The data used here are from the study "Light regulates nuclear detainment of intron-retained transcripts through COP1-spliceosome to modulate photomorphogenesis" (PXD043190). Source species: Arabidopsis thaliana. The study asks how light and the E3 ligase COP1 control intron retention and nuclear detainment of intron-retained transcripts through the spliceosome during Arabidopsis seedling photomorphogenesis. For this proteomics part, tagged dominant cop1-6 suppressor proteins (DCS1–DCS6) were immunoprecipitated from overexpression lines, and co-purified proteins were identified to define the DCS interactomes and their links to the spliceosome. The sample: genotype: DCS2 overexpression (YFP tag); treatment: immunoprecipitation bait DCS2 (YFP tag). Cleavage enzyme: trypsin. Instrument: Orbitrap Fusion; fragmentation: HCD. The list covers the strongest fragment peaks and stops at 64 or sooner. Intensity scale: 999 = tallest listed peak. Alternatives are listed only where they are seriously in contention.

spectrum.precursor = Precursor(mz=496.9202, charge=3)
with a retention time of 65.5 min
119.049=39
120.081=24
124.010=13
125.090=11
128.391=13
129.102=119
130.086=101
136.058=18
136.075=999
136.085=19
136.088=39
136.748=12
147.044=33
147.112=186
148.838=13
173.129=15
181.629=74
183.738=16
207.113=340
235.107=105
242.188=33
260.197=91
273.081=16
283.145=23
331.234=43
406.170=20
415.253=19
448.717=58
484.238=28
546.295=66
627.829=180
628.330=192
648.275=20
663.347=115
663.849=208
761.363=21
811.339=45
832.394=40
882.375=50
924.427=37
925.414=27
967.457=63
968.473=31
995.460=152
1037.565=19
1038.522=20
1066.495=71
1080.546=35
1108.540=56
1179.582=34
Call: YAYFDRDNIALK [very strong, 99%]
Modified residues: none
Calculated monoisotopic mass: 1487.7409 Da
Error: -1.4 ppm
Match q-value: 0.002
Peptide ends: one end was not made by the enzyme
Peak identities: [(136.075, "Y immonium"), (207.113, "a(2)"), (628.330, "y(10)²⁺+i"), (147.112, "y(1)"), (627.829, "y(10)²⁺"), (129.102, "y(1)-H2O"), (663.347, "y(11)²⁺"), (235.107, "b(2)"), (130.086, "y(1)-NH3"), (260.197, "y(2)"), (546.295, "y(9)²⁺"), (331.234, "y(3)"), (242.188, "y(2)-H2O"), (120.081, "F immonium"), (415.253, "y(7)²⁺")]